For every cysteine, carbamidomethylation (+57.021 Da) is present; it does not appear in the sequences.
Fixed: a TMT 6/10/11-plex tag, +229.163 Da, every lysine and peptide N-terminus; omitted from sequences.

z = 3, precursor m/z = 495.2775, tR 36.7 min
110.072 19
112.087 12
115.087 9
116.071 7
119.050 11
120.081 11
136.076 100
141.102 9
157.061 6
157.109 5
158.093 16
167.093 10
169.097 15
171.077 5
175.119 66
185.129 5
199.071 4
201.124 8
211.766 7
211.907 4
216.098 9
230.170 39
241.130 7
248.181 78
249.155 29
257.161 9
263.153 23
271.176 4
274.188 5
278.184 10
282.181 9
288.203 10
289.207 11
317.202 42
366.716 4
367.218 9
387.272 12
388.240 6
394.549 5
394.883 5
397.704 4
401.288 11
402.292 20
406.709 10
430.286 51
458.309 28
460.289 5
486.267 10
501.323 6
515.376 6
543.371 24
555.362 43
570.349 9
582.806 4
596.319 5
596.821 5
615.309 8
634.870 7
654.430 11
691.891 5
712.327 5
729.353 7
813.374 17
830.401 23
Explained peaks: 175.12 -> y1+, 501.32 -> y5+, 317.20 -> b1+, 430.29 -> b2+, 157.11 -> y1-H2O+, 158.09 -> y1-NH3+, 289.21 -> a1+, 402.29 -> a2+, 112.09 -> imm R-NH3, 120.08 -> imm F, 230.17 -> tag ion
Likeliest peptide: SLTSSMFLAAAR (90%)
Formula: C62[13C]4H111N16[15N]O19S
Monoisotopic mass: 1482.8067 Da
Intensity explained: 28%
Species: Synechococcus elongatus
Residues whose order the peaks leave open: T3-F7, L8-A11

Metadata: Sampled organism(s): Synechococcus elongatus PCC 7942 = FACHB-805. Sample details: strain: PCC 7942. Protease for the digest: trypsin. The mass spectrometer used for acquisition was Q Exactive HF.